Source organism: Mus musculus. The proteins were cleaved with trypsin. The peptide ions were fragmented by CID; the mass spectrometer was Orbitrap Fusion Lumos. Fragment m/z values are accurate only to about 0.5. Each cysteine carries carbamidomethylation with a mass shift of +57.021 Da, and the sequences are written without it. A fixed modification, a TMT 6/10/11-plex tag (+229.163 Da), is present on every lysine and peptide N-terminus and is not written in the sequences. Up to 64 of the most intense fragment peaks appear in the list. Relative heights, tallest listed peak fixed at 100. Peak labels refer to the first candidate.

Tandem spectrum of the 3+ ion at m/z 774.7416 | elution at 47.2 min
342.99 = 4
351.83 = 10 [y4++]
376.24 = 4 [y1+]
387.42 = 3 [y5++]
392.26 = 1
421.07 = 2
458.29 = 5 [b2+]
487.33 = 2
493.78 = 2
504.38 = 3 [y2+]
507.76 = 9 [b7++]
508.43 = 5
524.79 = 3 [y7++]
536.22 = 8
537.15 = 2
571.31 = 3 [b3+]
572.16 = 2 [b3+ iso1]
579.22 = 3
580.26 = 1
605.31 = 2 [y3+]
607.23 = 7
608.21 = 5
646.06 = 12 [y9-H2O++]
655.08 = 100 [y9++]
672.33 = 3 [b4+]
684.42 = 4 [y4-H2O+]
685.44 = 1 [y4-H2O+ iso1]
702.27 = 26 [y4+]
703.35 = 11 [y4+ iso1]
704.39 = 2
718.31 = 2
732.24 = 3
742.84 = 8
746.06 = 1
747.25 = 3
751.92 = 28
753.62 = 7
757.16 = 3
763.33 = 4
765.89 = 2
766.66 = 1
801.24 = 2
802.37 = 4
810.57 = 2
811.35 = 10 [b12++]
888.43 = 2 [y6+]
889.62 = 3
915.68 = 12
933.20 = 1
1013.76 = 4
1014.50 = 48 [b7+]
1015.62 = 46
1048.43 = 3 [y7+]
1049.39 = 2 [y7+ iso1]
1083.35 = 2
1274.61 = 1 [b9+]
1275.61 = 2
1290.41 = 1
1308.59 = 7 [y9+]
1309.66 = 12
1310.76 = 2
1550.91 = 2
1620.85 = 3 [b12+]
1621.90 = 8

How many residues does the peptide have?
A total of 16 residues.

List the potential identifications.
#1 DLLTENVPYCDAPTQK (confident, 99%)

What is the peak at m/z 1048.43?
The ion observed at m/z 1048.43 is y7+. It represents the last 7 residues (CDAPTQK), charge 1+.

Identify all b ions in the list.
b2, b3, b4, b7, b9 and b12.